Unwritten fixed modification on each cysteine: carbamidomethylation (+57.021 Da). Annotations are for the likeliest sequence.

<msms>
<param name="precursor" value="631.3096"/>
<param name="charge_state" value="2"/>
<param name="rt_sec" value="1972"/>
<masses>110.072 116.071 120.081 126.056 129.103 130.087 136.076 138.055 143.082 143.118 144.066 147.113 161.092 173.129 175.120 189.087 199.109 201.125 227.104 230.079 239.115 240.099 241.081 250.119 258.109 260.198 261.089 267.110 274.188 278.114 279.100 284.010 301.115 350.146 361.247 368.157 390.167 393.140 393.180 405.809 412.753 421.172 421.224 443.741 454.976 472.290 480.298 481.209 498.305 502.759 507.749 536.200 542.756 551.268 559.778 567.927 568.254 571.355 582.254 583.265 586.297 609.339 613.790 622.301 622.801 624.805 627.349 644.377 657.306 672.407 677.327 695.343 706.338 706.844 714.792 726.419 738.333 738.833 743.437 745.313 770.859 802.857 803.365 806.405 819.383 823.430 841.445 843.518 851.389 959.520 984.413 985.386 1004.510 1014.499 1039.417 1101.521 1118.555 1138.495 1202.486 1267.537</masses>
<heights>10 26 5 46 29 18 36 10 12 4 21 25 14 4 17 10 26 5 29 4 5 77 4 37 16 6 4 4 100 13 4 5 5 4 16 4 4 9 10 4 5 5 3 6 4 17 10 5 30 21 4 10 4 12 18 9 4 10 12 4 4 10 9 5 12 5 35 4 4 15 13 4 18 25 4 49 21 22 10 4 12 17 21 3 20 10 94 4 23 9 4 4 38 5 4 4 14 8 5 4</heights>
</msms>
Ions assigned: 147.113: y_1, 260.198: y_2, 361.247: y_3, 498.305: y_4, 627.349: y_5, 726.419: y_6, 841.445: y_7, 421.224: y_7++, 1004.510: y_8, 502.759: y_8++, 1118.555: y_9, 559.778: y_9++, 144.066: b_1, 258.109: b_2, 421.172: b_3, 536.200: b_4, 129.103: y_1-H2O, 130.087: y_1-NH3, 480.298: y_4-H2O, 609.339: y_5-H2O, 823.430: y_7-H2O, 1101.521: y_9-NH3, 551.268: y_9-NH3++, 240.099: b_2-H2O, 241.081: b_2-NH3, 984.413: b_8-H2O, 985.386: b_8-NH3, 116.071: a_1, 393.180: a_3, 622.301: parent-H2O++, 622.801: parent-NH3++, 239.115: int HT, 250.119: int NY-CO, 267.110: int EH, 278.114: int NY, 279.100: int YD, 350.146: int EHT-H2O, 368.157: int EHT, 393.140: int NYD, 481.209: int DVEH, 110.072: H immonium, 136.076: Y immonium
Suggested sequence: (ac)-TNYDVEHTIK, 0.99
Calculated monoisotopic mass: 1260.5986 Da
Error: +4.8 ppm
Intensity explained: 53%
Source protein: Annexin A6 (ANXA6, P08133)
Neutral mass: 1260.605 Da
Residues whose order the peaks leave open: none

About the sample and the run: Taxon: Homo sapiens. Fragmentation used: HCD.